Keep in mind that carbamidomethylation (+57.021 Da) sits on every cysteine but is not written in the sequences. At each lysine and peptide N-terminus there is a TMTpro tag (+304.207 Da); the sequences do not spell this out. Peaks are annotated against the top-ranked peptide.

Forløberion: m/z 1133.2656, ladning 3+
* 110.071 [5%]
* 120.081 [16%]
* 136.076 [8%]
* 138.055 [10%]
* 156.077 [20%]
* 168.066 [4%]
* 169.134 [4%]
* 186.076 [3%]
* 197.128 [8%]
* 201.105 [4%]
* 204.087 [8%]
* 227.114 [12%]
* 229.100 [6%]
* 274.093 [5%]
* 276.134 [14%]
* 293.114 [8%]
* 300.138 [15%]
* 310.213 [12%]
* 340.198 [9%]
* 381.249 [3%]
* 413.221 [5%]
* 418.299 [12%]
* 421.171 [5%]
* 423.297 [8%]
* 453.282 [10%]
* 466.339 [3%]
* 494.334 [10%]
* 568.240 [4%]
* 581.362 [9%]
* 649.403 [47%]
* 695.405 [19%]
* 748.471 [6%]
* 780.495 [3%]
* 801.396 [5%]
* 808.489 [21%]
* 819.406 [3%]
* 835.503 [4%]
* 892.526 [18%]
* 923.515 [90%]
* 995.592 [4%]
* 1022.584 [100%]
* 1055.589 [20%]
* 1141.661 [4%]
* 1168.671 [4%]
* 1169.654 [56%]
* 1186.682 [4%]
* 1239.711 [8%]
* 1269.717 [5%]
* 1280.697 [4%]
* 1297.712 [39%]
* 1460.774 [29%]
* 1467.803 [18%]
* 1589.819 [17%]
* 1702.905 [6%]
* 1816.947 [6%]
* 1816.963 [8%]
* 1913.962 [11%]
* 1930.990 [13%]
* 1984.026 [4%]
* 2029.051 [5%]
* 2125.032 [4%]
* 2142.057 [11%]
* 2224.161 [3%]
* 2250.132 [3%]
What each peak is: y1 +H = 156.077, y2 +A = 227.114, y3 +L = 340.198, y4 +L = 453.282, y6 +PV = 649.403, y7 +V = 748.471, y8 +S = 835.503, y9 +G = 892.526, y10 +Y = 1055.589, y11 +L = 1168.671, y12 +A = 1239.711, y14 +PM = 1467.803, b1 +L = 418.299, b2 +Y = 581.362, b3 +N = 695.405, b4 +L = 808.489, b5 +D = 923.515, b6 +V = 1022.584, b7 +F = 1169.654, b8 +Q = 1297.712, b9 +Y = 1460.774, b10 +E = 1589.819, b11 +L = 1702.905, b12 +N = 1816.947, b13 +N = 1930.990, b13-NH3 = 1913.962, b15-NH3 = 2142.057, a4 = 780.495, a7 = 1141.661, a8 = 1269.717, internal VP-CO = 169.134, internal VP = 197.128, internal PM-CO = 201.105, internal PM = 229.100, internal FQ = 276.134, internal YE = 293.114, internal PMA = 300.138, internal PVL = 310.213, internal PMAL = 413.221, internal QYE = 421.171, internal PVLL = 423.297, internal PVLLA = 494.334, internal FQYE = 568.240, immonium H = 110.071, immonium F = 120.081, immonium Y = 136.076
Rank 1: LYNLDVFQYELNNPMALYGSVPVLLAH
Confidence in the match: 99%
Alternatives: none
Formula: C153[13C]7H242N34[15N]2O43S
Calculated mass: 3396.7753 Da
Precursor error: -0.1 ppm
Cleavages seen: 24 of 26
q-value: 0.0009
Observed mass: 3396.775 Da
Specificity: one end was not made by the enzyme

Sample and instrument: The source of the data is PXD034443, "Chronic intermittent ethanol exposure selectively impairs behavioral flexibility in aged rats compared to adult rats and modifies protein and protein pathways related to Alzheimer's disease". The sample was obtained from Rattus norvegicus. Sample details: material: hippocampus; time: aged (70 weeks old at start); tmt mix: ethanol gavage and water gavage rats; fraction: 15. The enzyme used for digestion was trypsin. The mass spectrometer was Q Exactive HF.